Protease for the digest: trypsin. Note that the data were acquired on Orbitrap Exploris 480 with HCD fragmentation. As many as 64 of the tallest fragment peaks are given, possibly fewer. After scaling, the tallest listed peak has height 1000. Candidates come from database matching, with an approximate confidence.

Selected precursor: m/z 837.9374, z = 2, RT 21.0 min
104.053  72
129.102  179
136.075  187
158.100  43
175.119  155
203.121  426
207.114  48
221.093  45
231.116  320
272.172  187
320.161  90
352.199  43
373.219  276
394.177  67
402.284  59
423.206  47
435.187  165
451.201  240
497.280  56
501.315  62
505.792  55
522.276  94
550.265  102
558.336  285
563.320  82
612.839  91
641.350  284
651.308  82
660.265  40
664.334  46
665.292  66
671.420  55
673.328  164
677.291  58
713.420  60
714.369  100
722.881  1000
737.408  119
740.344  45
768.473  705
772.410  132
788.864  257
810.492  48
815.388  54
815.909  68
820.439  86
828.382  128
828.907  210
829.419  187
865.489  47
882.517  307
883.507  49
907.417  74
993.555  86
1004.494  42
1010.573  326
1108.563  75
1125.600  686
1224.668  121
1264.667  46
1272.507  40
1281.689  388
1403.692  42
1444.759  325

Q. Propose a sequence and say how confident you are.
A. {"MVYGVDQNPIGKTPR": "99%"}

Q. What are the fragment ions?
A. 722.881 -> y13²⁺; 768.473 -> y7; 1125.600 -> y10; 203.121 -> a2; 1281.689 -> y12; 1010.573 -> y9; 1444.759 -> y13; 231.116 -> b2; 882.517 -> y8; 558.336 -> y5; 641.350 -> y12²⁺; 373.219 -> y3; 451.201 -> b4; 136.075 -> immonium Y; 272.172 -> y2; 829.419 -> precursor-NH3²⁺; 435.187 -> internal YGVD; 175.119 -> y1; 772.410 -> y14²⁺; 1224.668 -> y11; 550.265 -> b5; 714.369 -> y13-NH3²⁺; 522.276 -> a5; 612.839 -> y11²⁺; 320.161 -> internal VYG; 993.555 -> y9-NH3; 1108.563 -> y10-NH3; 104.053 -> immonium M; 394.177 -> b3; 665.292 -> b6; 501.315 -> y4; 497.280 -> y9-NH3²⁺; 671.420 -> y6; 505.792 -> y9²⁺; 423.206 -> a4; 865.489 -> y8-NH3; 1264.667 -> y12-NH3; 221.093 -> internal YG; 1403.692 -> b13

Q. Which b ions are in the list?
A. b2, b3, b4, b5, b6 and b13.